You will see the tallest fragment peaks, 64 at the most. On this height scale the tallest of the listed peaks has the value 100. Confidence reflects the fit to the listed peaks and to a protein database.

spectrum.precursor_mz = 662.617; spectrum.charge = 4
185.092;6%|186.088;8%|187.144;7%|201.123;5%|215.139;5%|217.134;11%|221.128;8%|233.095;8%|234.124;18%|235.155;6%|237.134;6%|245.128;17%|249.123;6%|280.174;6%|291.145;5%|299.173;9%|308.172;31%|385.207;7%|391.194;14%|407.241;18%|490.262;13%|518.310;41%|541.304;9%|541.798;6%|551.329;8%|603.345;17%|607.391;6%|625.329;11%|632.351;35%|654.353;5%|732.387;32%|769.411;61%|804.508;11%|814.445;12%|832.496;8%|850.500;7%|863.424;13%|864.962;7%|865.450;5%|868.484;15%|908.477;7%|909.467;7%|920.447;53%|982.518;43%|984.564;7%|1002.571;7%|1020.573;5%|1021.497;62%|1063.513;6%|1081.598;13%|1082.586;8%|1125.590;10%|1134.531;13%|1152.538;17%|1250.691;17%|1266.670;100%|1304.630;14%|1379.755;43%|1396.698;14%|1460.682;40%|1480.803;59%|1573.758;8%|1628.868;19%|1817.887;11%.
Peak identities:
* 185.09 = PS internal
* 186.09 = GQ internal
* 187.14 = TL-CO internal
* 201.12 = SI internal
* 215.14 = TL internal
* 217.13 = PF-CO internal
* 221.13 = TF-CO internal
* 237.13 = VH internal
* 245.13 = PF internal
* 249.12 = TF internal
* 280.17 = a2
* 299.17 = LGQ internal
* 308.17 = b2
* 385.21 = y6^2
* 407.24 = b3
* 518.31 = y4
* 541.30 = y9^2
* 625.33 = y11-NH3^2
* 632.35 = y5
* 732.39 = y13-NH3^2
* 769.41 = y6
* 804.51 = a7
* 814.45 = y14^2
* 832.50 = b7
* 864.96 = y15^2
* 868.48 = y7
* 908.48 = y16^2
* 982.52 = y8
* 1002.57 = b9-H2O
* 1020.57 = b9
* 1081.60 = y9
* 1250.69 = b11-H2O
* 1266.67 = y11
* 1379.76 = y12
* 1480.80 = y13
Interpretation: LH(+57.02)VKPSISTFTLGQVNVHNPFVR (prob. 65%); else (+57.02)-LHVKPSISTFTLGQVNVHNPFVR (prob. 5%)
Measured neutral mass: 2646.439 Da

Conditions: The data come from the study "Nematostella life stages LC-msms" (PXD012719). In terms of species, the sample is from Nematostella vectensis. The proteins had been digested by trypsin. What were the spectra measured on? Q Exactive. Peaks come from MaxQuant's processed lists, in which most multiply charged fragments are given as 1+.